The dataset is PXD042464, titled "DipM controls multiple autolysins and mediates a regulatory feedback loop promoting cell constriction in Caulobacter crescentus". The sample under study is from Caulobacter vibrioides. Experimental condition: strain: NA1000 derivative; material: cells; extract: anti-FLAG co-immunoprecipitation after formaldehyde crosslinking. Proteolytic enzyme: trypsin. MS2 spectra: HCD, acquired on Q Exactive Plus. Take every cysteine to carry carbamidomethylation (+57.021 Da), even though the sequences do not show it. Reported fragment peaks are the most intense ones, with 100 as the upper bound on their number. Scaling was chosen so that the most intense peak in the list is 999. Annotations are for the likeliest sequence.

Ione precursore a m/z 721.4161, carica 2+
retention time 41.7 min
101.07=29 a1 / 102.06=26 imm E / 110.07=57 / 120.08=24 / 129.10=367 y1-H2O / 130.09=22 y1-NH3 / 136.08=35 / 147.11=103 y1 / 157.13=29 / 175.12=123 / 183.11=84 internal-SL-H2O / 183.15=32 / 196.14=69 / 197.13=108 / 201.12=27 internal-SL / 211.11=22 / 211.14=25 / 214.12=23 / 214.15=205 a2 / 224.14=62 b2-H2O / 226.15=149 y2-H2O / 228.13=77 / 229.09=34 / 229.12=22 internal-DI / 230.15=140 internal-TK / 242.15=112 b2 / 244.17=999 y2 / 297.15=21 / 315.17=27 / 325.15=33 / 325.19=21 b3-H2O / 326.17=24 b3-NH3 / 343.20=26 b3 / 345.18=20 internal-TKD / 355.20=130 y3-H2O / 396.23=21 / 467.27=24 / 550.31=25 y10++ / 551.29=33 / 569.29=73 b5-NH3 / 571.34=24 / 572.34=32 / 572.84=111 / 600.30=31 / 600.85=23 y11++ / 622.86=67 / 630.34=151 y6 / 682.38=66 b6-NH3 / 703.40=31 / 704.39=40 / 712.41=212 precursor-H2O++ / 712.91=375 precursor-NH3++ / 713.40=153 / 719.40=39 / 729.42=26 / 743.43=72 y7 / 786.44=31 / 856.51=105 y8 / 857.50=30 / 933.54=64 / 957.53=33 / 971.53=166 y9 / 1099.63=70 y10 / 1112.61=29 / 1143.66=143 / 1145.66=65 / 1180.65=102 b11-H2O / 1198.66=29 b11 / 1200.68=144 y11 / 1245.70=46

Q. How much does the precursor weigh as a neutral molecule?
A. The m/z less the proton mass (1.00728), all multiplied by 2, is 1440.818 Da.

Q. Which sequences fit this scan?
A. QLTKDILGSLEPK (99%)

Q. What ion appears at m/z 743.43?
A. The signal at m/z 743.43 corresponds to y7, namely the last 7 residues (LGSLEPK), charge 1+.

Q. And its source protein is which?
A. Methionine adenosyltransferase (metK, A0A0H3C5U2), residues 73 to 85.